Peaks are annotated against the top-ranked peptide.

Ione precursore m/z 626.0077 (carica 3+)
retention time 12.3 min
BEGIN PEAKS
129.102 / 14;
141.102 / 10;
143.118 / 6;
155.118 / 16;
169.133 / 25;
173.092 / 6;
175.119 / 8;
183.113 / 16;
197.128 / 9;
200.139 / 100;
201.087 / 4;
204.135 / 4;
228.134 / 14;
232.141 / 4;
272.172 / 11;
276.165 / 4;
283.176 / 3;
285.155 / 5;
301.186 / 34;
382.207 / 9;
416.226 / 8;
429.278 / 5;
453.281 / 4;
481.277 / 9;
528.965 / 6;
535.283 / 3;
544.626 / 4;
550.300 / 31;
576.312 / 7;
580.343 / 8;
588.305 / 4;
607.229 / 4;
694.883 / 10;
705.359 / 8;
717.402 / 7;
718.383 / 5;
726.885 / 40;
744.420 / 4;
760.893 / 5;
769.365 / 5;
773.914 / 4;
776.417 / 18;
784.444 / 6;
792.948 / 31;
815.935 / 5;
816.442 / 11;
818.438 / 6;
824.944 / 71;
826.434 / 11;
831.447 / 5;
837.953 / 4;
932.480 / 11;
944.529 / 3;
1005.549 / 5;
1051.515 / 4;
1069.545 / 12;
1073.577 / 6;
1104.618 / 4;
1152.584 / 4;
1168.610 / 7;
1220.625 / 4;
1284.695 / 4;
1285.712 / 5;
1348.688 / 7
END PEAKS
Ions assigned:
y2+ 204.135
y3+ 301.186
y4+ 429.278
y5+ 576.312
y6+ 705.359
y7+ 818.438
y8+ 932.480
y9+ 1069.545
y10+ 1168.610
y13++ 726.885
y14++ 776.417
y15++ 824.944
y15+++ 550.300
b2+ 228.134
b5+ 481.277
b9+ 944.529
y1-H2O+ 129.102
y3-H2O+ 283.176
y9-CH4SO+ 1005.549
y10-CH4SO+ 1104.618
y13-CH4SO++ 694.883
y14-CH4SO++ 744.420
y15-CH4SO++ 792.948
y15-H2O++ 815.935
a2+ 200.139
a5+ 453.281
int PV-CO 169.133
int PV 197.128
int VGQ 285.155
int PVGQ 382.207
int PVGQVV 580.343
Likeliest peptide: NIPVGQVVHNIEM(ox)KPGK
How sure: firm
Elemental formula: C82H138N24O24S
Calculated monoisotopic mass: 1875.0037 Da
Error: -1.3 ppm
Backbone bonds with an ion: 13 of 16
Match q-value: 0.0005

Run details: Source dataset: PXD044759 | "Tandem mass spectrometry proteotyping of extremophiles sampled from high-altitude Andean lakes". Environmental isolates cultivated from high-altitude Andean lakes were identified by tandem mass spectrometry proteotyping and compared with 16S rRNA gene sequencing. This dataset holds the shotgun proteome of isolate SS13, a potential new genus related to Chromatiaceae/Alteromonadaceae, searched against a Rheinheimera pan-proteome and its own genome-derived database. Cells grown in liquid culture; proteins loaded on SP3 beads, reduced, alkylated and trypsin-digested; peptides analysed by shotgun LC-MS/MS on a Q Exactive HF. Proteins were proteolysed with trypsin. Data were collected on Q Exactive HF.